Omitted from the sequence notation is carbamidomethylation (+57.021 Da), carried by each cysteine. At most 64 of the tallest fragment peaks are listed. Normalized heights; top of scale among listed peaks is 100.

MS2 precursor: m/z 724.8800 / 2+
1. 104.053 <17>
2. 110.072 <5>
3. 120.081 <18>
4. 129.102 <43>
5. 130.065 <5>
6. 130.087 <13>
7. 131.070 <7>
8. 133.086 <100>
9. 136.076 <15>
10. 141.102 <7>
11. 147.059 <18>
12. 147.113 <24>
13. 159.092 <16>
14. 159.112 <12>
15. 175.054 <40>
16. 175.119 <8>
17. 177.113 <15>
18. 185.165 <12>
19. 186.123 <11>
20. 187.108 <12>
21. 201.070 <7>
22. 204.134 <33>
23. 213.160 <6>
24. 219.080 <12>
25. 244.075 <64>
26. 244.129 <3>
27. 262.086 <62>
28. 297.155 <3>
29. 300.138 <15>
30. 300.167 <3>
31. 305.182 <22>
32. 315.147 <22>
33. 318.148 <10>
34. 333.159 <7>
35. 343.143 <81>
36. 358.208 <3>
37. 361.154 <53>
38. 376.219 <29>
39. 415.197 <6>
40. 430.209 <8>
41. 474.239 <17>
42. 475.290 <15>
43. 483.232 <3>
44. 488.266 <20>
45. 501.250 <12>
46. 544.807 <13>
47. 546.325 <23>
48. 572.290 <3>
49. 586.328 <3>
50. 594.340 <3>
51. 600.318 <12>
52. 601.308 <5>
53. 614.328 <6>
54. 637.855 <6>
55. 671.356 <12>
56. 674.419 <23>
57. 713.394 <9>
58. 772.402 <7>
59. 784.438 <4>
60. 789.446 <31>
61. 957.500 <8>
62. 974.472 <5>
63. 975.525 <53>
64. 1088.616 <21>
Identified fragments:
y1 +K 147.113
y2 +G 204.134
y3 +T 305.182
y4 +A 376.219
y5 +V 475.290
y6 +A 546.325
y7 +K 674.419
y8 +D 789.446
y9 +W 975.525
y9^2 488.266
y10 +I 1088.616
y10^2 544.807
y11^2 +V 594.340
y12^2 +S 637.855
b1 +(+43.01)-M 175.054
b2 +S 262.086
b3 +V 361.154
b4 +I 474.239
b8 974.472
y1-H2O 129.102
y1-NH3 130.087
y2-H2O 186.123
y2-NH3 187.108
y4-H2O 358.208
b2-H2O 244.075
b3-H2O 343.143
a1 147.059
a3 333.159
int. VI-CO 185.165
int. VI 213.160
int. DK 244.129
int. IWD 415.197
int. WDK 430.209
immonium M 104.053
immonium W 159.092
Putative IDs:
1. (+43.01)-MSVIWDKAVATGK (firm)
Modifications: carbamylation on the N-terminus
Elemental formula: C64H105N17O19S
Monoisotopic mass: 1447.7493 Da
Matched intensity: 70%
Observed mass: 1447.745 Da
Order not shown by the fragments: none

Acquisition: The sample is from Homo sapiens. Digestion was done with trypsin. Fragmentation was done with HCD.